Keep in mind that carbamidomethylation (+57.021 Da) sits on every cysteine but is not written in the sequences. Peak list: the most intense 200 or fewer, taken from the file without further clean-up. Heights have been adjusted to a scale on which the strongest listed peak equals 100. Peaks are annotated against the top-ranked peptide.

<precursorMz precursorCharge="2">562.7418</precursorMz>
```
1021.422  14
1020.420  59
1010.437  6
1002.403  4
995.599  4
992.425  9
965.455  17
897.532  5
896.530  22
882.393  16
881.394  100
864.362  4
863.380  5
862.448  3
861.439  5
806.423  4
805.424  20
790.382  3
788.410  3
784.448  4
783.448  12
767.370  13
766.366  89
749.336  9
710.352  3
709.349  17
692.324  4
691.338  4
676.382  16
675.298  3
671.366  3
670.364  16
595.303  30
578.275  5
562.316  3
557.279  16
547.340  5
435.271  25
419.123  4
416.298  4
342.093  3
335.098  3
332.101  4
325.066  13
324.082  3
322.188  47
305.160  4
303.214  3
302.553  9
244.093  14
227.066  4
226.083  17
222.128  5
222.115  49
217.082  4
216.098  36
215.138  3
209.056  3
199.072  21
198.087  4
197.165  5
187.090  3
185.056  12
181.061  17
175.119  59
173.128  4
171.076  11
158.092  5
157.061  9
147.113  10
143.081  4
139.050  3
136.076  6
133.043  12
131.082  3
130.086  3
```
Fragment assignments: y1 = 175.12 | y2 = 322.19 | y3 = 435.27 | y4 = 595.30 | y5 = 709.35 | y6 = 766.37 | y7 = 881.39 | y8 = 1010.44 | b2 = 244.09 | y1-NH3 = 158.09 | y2-NH3 = 305.16 | y4-NH3 = 578.28 | y5-NH3 = 692.32 | y6-NH3 = 749.34 | y7-H2O = 863.38 | y7-NH3 = 864.36 | y8-H2O = 992.43 | b2-H2O = 226.08 | b2-NH3 = 227.07 | b3-NH3 = 342.09 | a2 = 216.10 | internal-GNC = 332.10 | immonium C(cam) = 133.04 | y5+i = 710.35 | y6+i = 767.37 | y7+i = 882.39
Peptide call: NEDGNCLFR (99%)
Chemical formula: C45H69N15O17S
Monoisotopic mass: 1123.4717 Da
Precursor error: -2.3 ppm
Intensity explained: 54%
Bond coverage: 8 of 8
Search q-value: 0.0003
Precursor neutral mass: 1123.469 Da
Order taken from the database: none

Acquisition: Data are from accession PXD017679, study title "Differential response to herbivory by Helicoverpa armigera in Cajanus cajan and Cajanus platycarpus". The sample was taken from Cajanus cajan. Sample details: material: leaf. Enzymatic digestion was performed using trypsin. The mass spectrometer used for acquisition was Q Exactive HF.